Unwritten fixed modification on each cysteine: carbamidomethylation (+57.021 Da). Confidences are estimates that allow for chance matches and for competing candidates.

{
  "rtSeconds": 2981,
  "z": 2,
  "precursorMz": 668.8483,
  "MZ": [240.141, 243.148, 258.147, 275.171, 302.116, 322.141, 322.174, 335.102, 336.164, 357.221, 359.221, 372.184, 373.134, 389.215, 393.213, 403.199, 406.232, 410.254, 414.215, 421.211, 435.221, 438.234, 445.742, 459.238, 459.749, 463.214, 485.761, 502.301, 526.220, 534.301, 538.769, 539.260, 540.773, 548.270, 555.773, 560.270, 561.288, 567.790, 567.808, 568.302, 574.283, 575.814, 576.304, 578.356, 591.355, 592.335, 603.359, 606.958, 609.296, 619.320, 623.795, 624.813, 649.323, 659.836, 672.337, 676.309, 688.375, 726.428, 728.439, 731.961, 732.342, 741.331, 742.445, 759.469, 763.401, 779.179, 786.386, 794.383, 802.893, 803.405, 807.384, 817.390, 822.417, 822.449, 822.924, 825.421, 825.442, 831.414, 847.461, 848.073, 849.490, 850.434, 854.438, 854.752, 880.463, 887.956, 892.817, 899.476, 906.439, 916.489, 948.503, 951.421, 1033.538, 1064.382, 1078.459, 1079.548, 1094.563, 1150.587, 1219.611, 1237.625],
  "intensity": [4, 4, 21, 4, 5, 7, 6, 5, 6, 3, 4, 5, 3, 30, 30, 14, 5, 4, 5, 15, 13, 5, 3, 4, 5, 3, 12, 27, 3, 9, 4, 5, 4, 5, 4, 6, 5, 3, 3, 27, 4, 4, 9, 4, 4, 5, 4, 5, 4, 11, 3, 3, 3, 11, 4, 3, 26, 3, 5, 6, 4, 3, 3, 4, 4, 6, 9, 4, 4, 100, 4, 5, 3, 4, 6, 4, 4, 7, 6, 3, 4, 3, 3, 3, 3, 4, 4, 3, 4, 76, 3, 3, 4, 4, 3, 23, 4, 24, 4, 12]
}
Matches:
1. VSAYIDWINQK: 0.99
Chemical formula: C62H93N15O18 | Calculated mass: 1335.6823 Da | Error: -0.2 ppm | Share of listed intensity explained: 58% | Bonds covered: 9 of 10 | Source protein: Chymotrypsin-C (CTRC, Q7M3E1) | Organism: Bos taurus | Order not fixed by the main ion series: Q10-K11
Annotation:
  258.147 b3+
  275.171 y2+
  302.116 DW internal
  322.141 SAY internal
  372.184 y3-NH3+
  389.215 y3+
  393.213 a4+
  403.199 b4-H2O+
  414.215 WIN internal
  421.211 b4+
  502.301 y4+
  534.301 b5+
  619.320 y10++
  649.323 b6+
  659.836 precursor-H2O++
  688.375 y5+
  786.386 y6-NH3+
  803.405 y6+
  817.390 b7-H2O+
  899.476 y7-NH3+
  916.489 y7+
  1079.548 y8+
  1150.587 y9+
  1219.611 y10-H2O+
  1237.625 y10+

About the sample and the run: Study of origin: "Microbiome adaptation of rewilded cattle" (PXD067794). The sample is from Bos taurus. Conditions of this sample: material: feces; setting: rewilded free-ranging herd, forest and coastal foraging; extract: microbial cell protein, in-gel tryptic digest. For digestion, trypsin was used. Instrument | timsTOF Pro.